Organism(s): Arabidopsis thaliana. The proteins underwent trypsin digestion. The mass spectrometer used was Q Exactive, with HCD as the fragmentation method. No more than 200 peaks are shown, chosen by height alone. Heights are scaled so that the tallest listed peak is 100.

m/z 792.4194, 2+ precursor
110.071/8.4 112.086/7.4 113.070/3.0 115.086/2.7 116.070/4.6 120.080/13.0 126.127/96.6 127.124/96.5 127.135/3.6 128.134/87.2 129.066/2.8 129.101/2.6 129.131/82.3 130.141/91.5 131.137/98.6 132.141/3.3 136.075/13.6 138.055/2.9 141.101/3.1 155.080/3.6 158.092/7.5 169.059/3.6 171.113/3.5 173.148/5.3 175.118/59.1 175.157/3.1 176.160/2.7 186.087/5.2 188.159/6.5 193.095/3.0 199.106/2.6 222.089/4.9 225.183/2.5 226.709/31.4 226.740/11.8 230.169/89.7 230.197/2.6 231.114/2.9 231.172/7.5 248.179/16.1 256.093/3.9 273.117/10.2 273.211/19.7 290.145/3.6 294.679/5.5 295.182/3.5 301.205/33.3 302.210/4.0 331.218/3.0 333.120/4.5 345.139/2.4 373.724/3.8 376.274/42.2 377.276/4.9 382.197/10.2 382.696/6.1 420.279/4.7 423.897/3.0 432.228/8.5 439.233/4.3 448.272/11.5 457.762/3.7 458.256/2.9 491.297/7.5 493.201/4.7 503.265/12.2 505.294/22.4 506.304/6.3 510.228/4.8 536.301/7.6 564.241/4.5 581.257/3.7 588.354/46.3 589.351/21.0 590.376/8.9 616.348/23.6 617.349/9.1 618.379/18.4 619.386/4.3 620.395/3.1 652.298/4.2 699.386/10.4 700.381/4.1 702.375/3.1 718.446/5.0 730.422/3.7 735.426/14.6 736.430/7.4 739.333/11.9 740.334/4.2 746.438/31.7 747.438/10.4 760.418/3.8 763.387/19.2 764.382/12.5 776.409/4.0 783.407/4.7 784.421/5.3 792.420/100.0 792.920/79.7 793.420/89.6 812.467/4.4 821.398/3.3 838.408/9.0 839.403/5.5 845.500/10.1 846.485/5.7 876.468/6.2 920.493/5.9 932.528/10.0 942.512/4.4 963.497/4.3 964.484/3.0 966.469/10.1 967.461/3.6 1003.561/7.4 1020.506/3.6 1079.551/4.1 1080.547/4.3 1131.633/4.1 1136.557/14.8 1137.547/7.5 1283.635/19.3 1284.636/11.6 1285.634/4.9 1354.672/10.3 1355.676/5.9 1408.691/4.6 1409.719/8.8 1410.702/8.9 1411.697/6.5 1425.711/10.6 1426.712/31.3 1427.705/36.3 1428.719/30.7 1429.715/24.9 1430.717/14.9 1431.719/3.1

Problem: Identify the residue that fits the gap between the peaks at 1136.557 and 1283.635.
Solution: The observed gap, 147.078, agrees with the residue mass of phenylalanine (F), 147.068.

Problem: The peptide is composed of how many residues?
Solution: A total of 13 residues.

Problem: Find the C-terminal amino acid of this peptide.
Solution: R (arginine).

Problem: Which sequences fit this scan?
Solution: (+229.16)-AFGLQVSAAGYDR [0.99]

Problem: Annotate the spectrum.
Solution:
y_1 +R 175.118
y_2 +D 290.145
y_4 +GY 510.228
y_5 +A 581.257
y_6 +A 652.298
y_7 +S 739.333
y_8 +V 838.408
y_9 +Q 966.469
y_10 +L 1079.551
y_11 +G 1136.557
y_12 +F 1283.635
b_1 +(+229.16)-A 301.205
b_2 +F 448.272
b_3 +G 505.294
b_4 +L 618.379
b_5 +Q 746.438
b_6 +V 845.500
b_7 +S 932.528
b_8 +A 1003.561
b_10 +AG 1131.633
b_12 +YD 1409.719
y_1-NH3 158.092
y_2-NH3 273.117
y_4-NH3 493.201
y_5-NH3 564.241
a_1 273.211
a_2 420.279
a_4 590.376
a_5 718.446
parent-H2O 2+ 783.407
parent 2+ 792.420
imm. R-NH3 112.086
imm. F 120.080
imm. Y 136.075
cleaved tag 230.169
reporter ion 126.127
reporter ion 127.124
reporter ion 127.135
reporter ion 128.134
reporter ion 129.131
reporter ion 130.141
reporter ion 131.137
reporter ion 13C 132.141
cleaved tag 13C 231.172
b_1 13C 302.210
b_3 13C 506.304
b_4 13C 619.386
b_4 13C2 620.395
y_7 13C 740.334
b_5 13C 747.438
parent 2+ 13C 792.920
parent 2+ 13C2 793.420
y_8 13C 839.403
y_9 13C 967.461
y_10 13C 1080.547
y_11 13C 1137.547
y_12 13C 1284.636
y_12 13C2 1285.634
b_12 13C 1410.702
b_12 13C2 1411.697
Further peaks fit a co-eluting peptide: (+229.16)-SDALM(+15.99)LSGESAM(+15.99)GQFPDK(+229.16), charge 3, m/z 792.06; its peaks: y_1 376.274, b_2 432.228, y_2 491.297, b_3 503.265, y_3 588.354, b_4 616.348, y_4 735.426, b_5 763.387, b_6 876.468, y_6 920.493, b_7 963.497, b_8 1020.506